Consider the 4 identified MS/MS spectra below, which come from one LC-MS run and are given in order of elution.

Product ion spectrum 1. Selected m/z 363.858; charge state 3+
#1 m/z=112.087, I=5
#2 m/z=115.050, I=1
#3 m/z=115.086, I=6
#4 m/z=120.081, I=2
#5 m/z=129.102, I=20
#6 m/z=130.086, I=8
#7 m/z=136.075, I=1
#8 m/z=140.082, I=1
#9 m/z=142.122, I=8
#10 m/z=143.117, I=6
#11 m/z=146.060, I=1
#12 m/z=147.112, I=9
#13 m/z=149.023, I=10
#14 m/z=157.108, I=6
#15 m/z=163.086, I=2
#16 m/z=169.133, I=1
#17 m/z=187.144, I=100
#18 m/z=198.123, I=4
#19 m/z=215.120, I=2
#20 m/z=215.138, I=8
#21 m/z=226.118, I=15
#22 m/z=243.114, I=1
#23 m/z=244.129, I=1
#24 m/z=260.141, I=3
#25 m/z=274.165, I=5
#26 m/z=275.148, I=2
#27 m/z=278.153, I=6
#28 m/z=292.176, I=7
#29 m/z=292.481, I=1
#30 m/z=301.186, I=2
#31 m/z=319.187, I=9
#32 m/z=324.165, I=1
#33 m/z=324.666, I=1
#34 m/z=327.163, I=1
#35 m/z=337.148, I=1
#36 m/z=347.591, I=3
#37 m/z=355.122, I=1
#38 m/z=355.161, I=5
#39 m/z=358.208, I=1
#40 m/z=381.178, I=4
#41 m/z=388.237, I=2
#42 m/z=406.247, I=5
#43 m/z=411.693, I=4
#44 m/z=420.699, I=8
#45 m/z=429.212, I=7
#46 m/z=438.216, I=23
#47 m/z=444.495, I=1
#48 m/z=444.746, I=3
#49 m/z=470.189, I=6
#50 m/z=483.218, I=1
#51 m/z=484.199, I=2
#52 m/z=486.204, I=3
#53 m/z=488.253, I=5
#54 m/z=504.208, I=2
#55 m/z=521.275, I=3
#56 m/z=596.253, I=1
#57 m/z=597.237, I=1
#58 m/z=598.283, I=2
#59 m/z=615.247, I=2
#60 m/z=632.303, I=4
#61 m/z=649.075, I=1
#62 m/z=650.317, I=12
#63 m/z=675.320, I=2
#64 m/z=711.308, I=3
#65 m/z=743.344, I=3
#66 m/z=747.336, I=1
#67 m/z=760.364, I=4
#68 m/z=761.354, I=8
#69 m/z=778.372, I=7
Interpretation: TIPQEDKMK
How sure: 0.99
Runners-up: none
What each peak is: y1 at 147.112, y2 at 278.153, y3 at 406.247, y4 at 521.275, y5 at 650.317, y6 at 778.372, y7^2 at 438.216, y7^3 at 292.481, b2 at 215.138, y1-H2O at 129.102, y1-NH3 at 130.086, y2-H2O at 260.141, y3-H2O at 388.237, y5-H2O at 632.303, y6-H2O at 760.364, y6-NH3 at 761.354, y6-NH3^2 at 381.178, y7-H2O^2 at 429.212, a2 at 187.144, int PQ-CO at 198.123, int PQ at 226.118, int DK at 244.129, int PQE-H2O at 337.148, int PQE at 355.161, int PQED at 470.189, int EDKM at 504.208, int PQEDK at 598.283

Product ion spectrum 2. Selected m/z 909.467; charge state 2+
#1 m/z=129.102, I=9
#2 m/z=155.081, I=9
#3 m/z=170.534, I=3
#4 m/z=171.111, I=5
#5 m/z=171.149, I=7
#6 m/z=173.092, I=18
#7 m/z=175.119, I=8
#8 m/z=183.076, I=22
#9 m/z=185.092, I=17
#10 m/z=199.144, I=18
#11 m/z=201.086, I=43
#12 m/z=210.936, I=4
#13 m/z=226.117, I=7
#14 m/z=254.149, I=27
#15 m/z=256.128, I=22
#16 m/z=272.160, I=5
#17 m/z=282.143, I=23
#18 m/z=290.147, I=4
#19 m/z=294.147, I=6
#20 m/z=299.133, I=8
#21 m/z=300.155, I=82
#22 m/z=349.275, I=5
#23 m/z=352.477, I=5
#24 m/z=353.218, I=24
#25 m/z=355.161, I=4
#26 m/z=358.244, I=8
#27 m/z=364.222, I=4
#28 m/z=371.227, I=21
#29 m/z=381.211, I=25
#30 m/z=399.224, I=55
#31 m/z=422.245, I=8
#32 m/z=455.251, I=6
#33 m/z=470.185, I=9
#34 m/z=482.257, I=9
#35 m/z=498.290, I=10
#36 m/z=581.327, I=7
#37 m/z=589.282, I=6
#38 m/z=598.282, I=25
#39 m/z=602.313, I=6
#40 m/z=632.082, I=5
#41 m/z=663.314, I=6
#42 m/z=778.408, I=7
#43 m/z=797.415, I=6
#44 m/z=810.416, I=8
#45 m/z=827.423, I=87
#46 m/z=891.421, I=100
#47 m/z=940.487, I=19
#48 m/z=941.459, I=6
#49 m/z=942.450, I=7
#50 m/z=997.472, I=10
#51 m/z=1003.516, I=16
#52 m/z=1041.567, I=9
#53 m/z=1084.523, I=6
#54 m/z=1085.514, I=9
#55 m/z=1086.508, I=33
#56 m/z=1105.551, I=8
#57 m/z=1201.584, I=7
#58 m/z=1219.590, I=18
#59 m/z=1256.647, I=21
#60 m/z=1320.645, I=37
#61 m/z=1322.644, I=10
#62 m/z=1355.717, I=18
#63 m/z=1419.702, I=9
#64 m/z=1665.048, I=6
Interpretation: EAVVVTNTIPQEDKM(+15.99)K
How sure: 0.99
Runners-up: none
What each peak is: y2 at 294.147, y3 at 422.245, y7 at 891.421, y9 at 1105.551, y10 at 1219.590, y11 at 1320.645, y12 at 1419.702, b2 at 201.086, b3 at 300.155, b4 at 399.224, b5 at 498.290, y1-H2O at 129.102, y3-CH4SO at 358.244, y5-CH4SO at 602.313, y7-CH4SO at 827.423, y10-H2O at 1201.584, y11-CH4SO at 1256.647, y12-CH4SO at 1355.717, b2-H2O at 183.076, b3-H2O at 282.143, b4-H2O at 381.211, b6-H2O at 581.327, a2 at 173.092, a3 at 272.160, a4 at 371.227, int AV at 171.111, int VV-CO at 171.149, int VV at 199.144, int PQ at 226.117, int PQE at 355.161, int PQED at 470.185, int PQEDK at 598.282

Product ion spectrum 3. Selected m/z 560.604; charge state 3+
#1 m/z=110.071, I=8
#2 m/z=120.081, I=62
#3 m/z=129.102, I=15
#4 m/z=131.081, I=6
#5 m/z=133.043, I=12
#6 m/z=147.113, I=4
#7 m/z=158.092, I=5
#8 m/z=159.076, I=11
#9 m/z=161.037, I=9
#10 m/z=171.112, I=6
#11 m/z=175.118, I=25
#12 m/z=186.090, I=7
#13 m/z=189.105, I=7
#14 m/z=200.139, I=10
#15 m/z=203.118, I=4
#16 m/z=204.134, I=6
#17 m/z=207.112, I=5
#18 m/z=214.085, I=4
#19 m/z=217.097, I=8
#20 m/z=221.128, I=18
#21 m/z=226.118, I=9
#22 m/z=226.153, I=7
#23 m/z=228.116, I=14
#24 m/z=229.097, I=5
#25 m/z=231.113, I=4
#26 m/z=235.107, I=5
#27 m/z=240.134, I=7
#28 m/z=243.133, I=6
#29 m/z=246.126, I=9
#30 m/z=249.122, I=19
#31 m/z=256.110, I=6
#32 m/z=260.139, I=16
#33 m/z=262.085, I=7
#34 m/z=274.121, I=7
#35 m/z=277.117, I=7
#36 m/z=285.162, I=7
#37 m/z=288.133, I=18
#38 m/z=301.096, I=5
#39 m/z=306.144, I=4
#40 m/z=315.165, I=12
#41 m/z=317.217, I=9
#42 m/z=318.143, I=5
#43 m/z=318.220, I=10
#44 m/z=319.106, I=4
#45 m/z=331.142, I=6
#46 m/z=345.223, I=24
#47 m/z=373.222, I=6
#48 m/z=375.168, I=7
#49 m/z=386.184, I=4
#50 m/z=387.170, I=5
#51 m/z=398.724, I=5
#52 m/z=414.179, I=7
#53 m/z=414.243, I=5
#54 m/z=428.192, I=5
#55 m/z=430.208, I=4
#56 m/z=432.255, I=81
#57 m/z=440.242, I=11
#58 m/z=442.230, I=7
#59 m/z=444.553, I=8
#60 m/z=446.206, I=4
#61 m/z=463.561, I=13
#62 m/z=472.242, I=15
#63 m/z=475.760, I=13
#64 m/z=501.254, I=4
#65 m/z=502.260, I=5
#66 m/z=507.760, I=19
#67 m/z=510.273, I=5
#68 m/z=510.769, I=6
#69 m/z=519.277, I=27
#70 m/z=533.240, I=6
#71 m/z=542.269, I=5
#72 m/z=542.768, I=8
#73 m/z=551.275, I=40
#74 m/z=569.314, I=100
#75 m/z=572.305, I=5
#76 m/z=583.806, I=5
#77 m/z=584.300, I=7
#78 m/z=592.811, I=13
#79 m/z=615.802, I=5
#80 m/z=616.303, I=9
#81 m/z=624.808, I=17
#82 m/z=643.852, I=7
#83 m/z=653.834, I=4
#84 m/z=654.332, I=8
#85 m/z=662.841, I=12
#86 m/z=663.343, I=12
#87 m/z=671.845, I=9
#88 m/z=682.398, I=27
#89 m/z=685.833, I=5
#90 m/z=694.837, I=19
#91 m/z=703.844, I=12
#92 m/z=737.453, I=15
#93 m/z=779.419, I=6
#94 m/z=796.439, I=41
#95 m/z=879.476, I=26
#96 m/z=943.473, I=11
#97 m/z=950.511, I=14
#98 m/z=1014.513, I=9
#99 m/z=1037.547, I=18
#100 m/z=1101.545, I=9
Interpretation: C(+57.02)IGTFSAM(+15.99)NLHSGLR
How sure: 0.99
Runners-up: none
What each peak is: y1 at 175.118, y3 at 345.223, y4 at 432.255, y5 at 569.314, y5^2 at 285.162, y6 at 682.398, y7 at 796.439, y7^2 at 398.724, y8 at 943.473, y8^2 at 472.242, y9 at 1014.513, y9^2 at 507.760, y10 at 1101.545, y10^2 at 551.275, y11^2 at 624.808, y13^2 at 703.844, b2 at 274.121, b3 at 331.142, y1-NH3 at 158.092, y4-H2O at 414.243, y7-NH3 at 779.419, y8-CH4SO at 879.476, y8-CH4SO^2 at 440.242, y9-CH4SO at 950.511, y9-CH4SO^2 at 475.760, y10-CH4SO at 1037.547, y10-CH4SO^2 at 519.277, y10-H2O^2 at 542.269, y10-NH3^2 at 542.768, y11-CH4SO^2 at 592.811, y11-H2O^2 at 615.802, y11-NH3^2 at 616.303, y13-CH4SO^2 at 671.845, y13-H2O^2 at 694.837, b2-H2O at 256.110, b4-H2O at 414.179, a1 at 133.043, a2 at 246.126, int GT-CO at 131.081, int GT at 159.076, int IG at 171.112, int FS-CO at 207.112, int FS-H2O at 217.097, int TF-CO at 221.128, int TF-H2O at 231.113, int FS at 235.107, int TF at 249.122, int M(+15.99)N at 262.085, int GTF-H2O at 288.133, int GTF at 306.144, int M(+15.99)NL at 375.168, int AM(+15.99)NL at 446.206, Imm-H at 110.071, Imm-F at 120.081

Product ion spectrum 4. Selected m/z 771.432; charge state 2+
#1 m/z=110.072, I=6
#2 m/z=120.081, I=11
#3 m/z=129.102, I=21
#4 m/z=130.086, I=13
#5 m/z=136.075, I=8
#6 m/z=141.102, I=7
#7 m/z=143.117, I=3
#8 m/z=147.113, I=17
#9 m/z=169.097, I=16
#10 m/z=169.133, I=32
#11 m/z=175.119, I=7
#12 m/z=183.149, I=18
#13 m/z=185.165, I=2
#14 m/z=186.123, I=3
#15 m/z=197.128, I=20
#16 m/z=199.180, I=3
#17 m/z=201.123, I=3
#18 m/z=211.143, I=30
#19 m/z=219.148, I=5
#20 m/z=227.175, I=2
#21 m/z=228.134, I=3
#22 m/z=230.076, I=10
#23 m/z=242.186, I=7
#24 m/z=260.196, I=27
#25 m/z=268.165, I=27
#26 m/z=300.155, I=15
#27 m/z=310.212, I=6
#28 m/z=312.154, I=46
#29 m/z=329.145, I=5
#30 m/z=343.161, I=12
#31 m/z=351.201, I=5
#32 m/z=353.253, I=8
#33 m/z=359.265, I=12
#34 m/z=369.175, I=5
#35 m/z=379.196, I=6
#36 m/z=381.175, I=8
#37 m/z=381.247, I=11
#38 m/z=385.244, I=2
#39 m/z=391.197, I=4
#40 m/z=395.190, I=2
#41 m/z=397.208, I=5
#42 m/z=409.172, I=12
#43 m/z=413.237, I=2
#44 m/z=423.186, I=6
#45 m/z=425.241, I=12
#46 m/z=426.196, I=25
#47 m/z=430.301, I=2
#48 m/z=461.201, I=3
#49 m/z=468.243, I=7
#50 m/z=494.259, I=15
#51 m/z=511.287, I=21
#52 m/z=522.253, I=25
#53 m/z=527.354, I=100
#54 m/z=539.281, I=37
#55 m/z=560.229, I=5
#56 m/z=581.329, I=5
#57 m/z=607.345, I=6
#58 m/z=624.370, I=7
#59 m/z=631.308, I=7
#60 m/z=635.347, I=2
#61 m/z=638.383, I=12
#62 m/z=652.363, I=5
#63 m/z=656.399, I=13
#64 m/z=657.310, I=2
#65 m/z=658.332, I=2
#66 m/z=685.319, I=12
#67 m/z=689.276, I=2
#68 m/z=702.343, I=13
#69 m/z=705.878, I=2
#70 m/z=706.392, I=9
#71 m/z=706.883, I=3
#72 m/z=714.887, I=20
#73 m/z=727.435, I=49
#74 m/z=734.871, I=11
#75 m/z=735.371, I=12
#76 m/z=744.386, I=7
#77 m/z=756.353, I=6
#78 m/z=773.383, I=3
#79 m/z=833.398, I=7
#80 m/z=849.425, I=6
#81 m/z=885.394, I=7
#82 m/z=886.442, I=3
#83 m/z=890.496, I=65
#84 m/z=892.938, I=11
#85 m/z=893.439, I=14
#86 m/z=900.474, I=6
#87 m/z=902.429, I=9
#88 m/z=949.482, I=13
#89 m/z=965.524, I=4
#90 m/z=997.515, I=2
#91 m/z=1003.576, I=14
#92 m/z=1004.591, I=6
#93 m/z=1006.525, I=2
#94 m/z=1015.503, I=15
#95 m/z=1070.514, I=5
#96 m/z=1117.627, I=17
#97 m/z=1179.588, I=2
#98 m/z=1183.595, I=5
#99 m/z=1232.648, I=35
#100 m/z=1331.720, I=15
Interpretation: IPVDNLYAEPAVLK
How sure: 0.99
Runners-up: none
What each peak is: y1 at 147.113, y2 at 260.196, y3 at 359.265, y4 at 430.301, y5 at 527.354, y6 at 656.399, y7 at 727.435, y8 at 890.496, y9 at 1003.576, y10 at 1117.627, y11 at 1232.648, y12 at 1331.720, y13^2 at 714.887, b2 at 211.143, b3 at 310.212, b4 at 425.241, b5 at 539.281, b6 at 652.363, b9 at 1015.503, b11 at 1183.595, y1-H2O at 129.102, y1-NH3 at 130.086, y2-H2O at 242.186, y6-H2O at 638.383, y13-H2O^2 at 705.878, b5-NH3 at 522.253, a2 at 183.149, a5 at 511.287, a6 at 624.370, int PA-CO at 141.102, int PA at 169.097, int PV-CO at 169.133, int PV at 197.128, int NL at 228.134, int DN at 230.076, int PAV at 268.165, int PVD at 312.154, int VDN at 329.145, int DNL at 343.161, int AEPA at 369.175, int PAVL at 381.247, int NLY at 391.197, int EPAV at 397.208, int PVDN at 426.196, int YAEP at 461.201, int PVDNLY at 702.343, Imm-Y at 136.075

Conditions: The analysed material came from Homo sapiens. Precursor fragmentation: HCD.